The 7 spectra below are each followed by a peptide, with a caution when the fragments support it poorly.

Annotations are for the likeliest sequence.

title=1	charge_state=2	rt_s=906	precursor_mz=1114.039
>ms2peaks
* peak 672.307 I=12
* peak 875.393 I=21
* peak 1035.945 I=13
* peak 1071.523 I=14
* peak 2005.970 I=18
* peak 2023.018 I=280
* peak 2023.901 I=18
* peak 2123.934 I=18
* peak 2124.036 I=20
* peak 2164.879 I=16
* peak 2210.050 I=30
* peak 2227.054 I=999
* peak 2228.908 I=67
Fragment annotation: 875.393 is y8, 1071.523 is y10, 672.307 is b6, 2227.054 is precursor
Peptide: [Carbamidomethyl]-LAVC[Carbamidomethyl]GNPATSQPVTSSNHSSR (prob. 35%)

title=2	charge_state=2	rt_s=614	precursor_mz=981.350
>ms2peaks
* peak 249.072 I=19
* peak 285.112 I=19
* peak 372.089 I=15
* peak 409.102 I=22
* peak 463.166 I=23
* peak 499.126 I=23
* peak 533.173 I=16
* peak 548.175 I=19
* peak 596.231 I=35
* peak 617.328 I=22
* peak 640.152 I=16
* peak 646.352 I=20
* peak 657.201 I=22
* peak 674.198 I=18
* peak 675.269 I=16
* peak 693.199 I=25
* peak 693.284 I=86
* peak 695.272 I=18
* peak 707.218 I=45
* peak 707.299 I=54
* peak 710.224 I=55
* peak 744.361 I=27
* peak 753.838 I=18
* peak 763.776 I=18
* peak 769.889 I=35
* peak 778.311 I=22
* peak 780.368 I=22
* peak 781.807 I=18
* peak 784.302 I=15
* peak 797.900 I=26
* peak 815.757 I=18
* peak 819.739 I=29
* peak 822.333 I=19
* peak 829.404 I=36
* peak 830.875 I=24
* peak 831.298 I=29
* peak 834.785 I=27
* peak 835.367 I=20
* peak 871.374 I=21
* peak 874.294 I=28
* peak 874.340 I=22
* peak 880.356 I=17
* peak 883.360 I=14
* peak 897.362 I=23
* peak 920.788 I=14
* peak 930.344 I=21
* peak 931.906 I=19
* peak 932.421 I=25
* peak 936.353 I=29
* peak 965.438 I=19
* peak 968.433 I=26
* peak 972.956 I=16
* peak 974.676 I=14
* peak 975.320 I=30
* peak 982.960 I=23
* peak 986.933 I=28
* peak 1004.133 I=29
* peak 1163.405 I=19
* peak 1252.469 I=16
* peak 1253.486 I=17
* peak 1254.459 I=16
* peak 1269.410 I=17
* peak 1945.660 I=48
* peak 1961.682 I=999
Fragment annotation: 596.231 is y4, 693.284 is y5, 1252.469 is y9, 463.166 is b4, 710.224 is b6, 1269.410 is b10, 675.269 is y5-H2O, 693.199 is b6-NH3, 1961.682 is precursor
Peptide: TNSC[Carbamidomethyl]C[Carbamidomethyl]SPC[Carbamidomethyl]C[Propionamide]QPTC[Carbamidomethyl]C[Carbamidomethyl]R (prob. 40%)

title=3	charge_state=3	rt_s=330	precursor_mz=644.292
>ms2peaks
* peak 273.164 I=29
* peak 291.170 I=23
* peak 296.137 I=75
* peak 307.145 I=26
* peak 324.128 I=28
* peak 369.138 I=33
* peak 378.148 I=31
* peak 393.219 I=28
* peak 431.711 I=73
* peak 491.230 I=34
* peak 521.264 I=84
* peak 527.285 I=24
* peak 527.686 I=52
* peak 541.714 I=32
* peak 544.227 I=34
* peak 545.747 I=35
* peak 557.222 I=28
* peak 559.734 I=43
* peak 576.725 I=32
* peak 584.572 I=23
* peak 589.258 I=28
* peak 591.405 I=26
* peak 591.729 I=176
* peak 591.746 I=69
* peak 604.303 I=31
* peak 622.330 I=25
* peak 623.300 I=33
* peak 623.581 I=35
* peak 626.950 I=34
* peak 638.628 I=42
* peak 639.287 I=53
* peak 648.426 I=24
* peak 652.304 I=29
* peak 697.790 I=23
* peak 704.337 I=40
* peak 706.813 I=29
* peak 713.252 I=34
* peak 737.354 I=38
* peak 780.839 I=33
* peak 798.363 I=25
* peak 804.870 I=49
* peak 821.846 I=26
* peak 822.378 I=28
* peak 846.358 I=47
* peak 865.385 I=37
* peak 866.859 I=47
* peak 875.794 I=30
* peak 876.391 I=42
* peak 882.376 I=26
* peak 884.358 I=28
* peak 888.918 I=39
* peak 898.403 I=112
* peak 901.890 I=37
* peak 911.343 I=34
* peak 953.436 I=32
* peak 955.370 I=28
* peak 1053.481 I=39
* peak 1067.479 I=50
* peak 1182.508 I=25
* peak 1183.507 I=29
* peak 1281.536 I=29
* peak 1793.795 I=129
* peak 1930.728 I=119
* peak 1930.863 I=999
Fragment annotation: 291.170 is y3, 521.264 is y5, 865.385 is y8, 1053.481 is y10, 1182.508 is y11, 704.337 is y13^2, 324.128 is b2, 652.304 is b5, 604.303 is y6-H2O, 589.258 is b10-H2O^2, 884.358 is b16-NH3^2, 296.137 is a2, 638.628 is precursor-NH3^3, 1930.863 is precursor, 1183.507 is y11 isotope
Peptide: [Carbamidomethyl]-HEAEKPETSENTETSGK (prob. 35%); else H[Carbamidomethyl]EAEKPETSENTETSGK (prob. 25%); else HE[Carbamidomethyl]AEKPETSENTETSGK (prob. 10%)
Localization is not certain.

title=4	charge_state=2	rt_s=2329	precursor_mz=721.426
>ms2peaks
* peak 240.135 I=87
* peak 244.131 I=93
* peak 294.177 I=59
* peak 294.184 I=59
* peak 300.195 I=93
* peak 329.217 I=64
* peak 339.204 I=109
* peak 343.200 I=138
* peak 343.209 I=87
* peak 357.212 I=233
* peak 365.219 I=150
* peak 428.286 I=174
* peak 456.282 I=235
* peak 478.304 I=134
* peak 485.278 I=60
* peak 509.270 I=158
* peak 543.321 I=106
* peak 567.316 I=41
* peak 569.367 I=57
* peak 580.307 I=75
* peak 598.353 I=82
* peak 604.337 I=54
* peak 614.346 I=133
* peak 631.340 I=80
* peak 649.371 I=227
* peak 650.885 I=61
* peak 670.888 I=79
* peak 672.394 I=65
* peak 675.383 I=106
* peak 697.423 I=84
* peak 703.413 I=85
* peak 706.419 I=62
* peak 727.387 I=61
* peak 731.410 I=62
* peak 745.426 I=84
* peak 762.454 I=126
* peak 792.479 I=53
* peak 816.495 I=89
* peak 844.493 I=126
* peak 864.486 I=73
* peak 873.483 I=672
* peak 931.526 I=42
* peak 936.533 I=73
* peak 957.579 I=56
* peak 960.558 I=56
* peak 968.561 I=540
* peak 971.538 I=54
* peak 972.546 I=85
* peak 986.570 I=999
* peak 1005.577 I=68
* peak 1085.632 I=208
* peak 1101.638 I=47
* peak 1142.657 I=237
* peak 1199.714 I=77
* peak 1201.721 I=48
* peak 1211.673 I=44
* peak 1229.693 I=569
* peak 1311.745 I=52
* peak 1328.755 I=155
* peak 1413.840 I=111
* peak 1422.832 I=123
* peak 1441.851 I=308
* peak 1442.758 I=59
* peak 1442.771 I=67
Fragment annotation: 294.184 is y2, 365.219 is y3, 478.304 is y4, 649.371 is y6, 762.454 is y7, 873.483 is y8, 986.570 is y9, 1085.632 is y10, 543.321 is y10^2, 1142.657 is y11, 1229.693 is y12, 300.195 is b3, 357.212 is b4, 456.282 is b5, 569.367 is b6, 745.426 is y7-NH3, 485.278 is y9-NH3^2, 1211.673 is y12-H2O, 339.204 is b4-H2O, 329.217 is a4, 428.286 is a5, 1441.851 is precursor, 244.131 is int(SGV)
Peptide: VISGVLQ[Ammonia-loss]LGNIAFK (prob. 70%)

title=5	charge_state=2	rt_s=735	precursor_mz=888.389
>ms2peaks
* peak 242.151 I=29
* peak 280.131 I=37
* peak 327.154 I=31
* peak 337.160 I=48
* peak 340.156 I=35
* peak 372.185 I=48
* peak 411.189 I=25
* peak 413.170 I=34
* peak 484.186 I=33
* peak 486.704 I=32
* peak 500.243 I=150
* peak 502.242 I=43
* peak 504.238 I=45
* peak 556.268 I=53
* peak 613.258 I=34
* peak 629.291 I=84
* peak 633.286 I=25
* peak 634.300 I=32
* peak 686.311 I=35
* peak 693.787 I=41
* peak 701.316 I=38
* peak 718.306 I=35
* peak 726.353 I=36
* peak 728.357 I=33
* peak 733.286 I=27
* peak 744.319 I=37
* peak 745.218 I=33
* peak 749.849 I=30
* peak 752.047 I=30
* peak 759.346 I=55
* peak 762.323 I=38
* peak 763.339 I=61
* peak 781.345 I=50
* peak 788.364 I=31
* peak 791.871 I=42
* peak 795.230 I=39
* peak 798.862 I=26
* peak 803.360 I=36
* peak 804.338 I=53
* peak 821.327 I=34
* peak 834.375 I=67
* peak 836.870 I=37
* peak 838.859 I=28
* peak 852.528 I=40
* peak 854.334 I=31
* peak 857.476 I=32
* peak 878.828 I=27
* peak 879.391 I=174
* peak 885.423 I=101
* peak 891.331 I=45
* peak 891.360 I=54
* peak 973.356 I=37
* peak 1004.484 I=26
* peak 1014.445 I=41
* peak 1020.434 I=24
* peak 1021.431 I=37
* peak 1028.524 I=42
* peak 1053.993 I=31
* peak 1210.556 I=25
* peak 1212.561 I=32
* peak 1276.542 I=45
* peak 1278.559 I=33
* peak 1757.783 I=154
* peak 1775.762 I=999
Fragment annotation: 504.238 is y4, 633.286 is y5, 762.323 is y6, 891.360 is y7, 1276.542 is y10, 759.346 is y12^2, 372.185 is b3, 500.243 is b4, 629.291 is b5, 885.423 is b7, 1014.445 is b8, 744.319 is y6-H2O, 693.787 is y11-H2O^2, 879.391 is precursor-H2O^2, 1775.762 is precursor
Peptide: [Carbamidomethyl]-NSLQEQQEEEEEAR (prob. 75%)

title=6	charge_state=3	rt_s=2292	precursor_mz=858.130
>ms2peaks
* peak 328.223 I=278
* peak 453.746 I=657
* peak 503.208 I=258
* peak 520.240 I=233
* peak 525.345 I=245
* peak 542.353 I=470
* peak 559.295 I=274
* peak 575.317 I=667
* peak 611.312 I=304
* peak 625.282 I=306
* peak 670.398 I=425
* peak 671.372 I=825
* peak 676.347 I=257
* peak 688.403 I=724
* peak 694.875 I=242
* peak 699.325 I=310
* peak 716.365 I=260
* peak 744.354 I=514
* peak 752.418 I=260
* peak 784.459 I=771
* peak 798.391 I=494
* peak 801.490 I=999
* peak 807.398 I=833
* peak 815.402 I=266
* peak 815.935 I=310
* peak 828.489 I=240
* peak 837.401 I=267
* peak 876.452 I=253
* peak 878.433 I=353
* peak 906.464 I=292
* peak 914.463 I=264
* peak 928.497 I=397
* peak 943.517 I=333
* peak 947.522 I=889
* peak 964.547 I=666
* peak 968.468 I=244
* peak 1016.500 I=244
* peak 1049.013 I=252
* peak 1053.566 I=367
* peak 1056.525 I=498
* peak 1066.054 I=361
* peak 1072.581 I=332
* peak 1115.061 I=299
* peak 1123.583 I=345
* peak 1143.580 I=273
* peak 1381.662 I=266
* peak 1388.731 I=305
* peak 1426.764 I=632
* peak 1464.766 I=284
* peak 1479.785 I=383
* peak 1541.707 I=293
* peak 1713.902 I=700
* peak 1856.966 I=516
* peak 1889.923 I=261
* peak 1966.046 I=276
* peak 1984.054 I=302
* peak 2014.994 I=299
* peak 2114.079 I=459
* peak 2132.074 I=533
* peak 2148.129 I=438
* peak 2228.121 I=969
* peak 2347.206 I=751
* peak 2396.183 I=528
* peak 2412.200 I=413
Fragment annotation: -
Peptide: not identified

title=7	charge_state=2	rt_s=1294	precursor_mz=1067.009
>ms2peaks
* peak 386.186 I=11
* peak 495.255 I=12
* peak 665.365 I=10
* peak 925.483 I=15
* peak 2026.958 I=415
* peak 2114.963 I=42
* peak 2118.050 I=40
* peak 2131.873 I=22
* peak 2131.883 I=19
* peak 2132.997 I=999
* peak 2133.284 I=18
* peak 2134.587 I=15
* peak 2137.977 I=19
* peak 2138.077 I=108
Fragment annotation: 495.255 is y4, 665.365 is y6, 925.483 is y8, 386.186 is b3, 2132.997 is precursor
Peptide: THFEYEK[Carbamidomethyl]ESPYGLSFNK (prob. 10%); else THFE[Carbamidomethyl]YEKESPYGLSFNK (prob. 5%); else THFEYE[Carbamidomethyl]KESPYGLSFNK (prob. 5%); else THFEYEKE[Carbamidomethyl]SPYGLSFNK (prob. 5%)
Localization is not certain.

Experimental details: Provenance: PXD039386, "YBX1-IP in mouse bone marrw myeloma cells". Sample from Mus musculus. Cell lysis, YBX1 immunoprecipitation, SDS-PAGE, in-gel reduction (DTT), alkylation (iodoacetamide) and trypsin digestion, peptide extraction with acetonitrile/formic acid; LC-MS/MS on Q Exactive HF. The digesting enzyme was trypsin. MS2 spectra: CID, acquired on Q Exactive HF.